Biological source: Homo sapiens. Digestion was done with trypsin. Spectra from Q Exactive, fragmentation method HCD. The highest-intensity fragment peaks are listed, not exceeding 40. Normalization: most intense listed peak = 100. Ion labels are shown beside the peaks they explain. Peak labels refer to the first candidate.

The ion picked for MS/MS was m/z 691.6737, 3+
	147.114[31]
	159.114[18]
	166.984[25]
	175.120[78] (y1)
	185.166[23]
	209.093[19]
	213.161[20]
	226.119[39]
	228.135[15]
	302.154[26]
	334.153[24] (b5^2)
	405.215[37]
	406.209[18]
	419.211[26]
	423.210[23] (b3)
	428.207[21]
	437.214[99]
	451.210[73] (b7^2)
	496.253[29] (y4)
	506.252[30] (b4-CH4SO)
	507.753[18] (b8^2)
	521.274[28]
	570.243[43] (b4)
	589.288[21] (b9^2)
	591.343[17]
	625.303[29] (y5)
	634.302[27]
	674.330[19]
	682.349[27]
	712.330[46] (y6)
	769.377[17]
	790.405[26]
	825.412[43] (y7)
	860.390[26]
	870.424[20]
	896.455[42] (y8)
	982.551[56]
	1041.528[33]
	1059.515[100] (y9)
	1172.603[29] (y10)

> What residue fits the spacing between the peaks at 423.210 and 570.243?
Subtraction gives 147.033, which matches the residue mass of methionine (M) with oxidation (147.035).

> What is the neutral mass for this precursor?
The neutral mass is 2071.999 Da, from (m/z − 1.00728) × 3.

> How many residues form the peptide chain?
The peptide is 17 residues long.

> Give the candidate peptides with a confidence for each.
RHEM(ox)PPHIYAISESAYR
Conf.: high, 99%

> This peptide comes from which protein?
Myosin-10 (MYH10, P35580), residues 147 to 163.

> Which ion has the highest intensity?
m/z 1059.515 is due to y9, that is, the last 9 residues (YAISESAYR), charge 1+.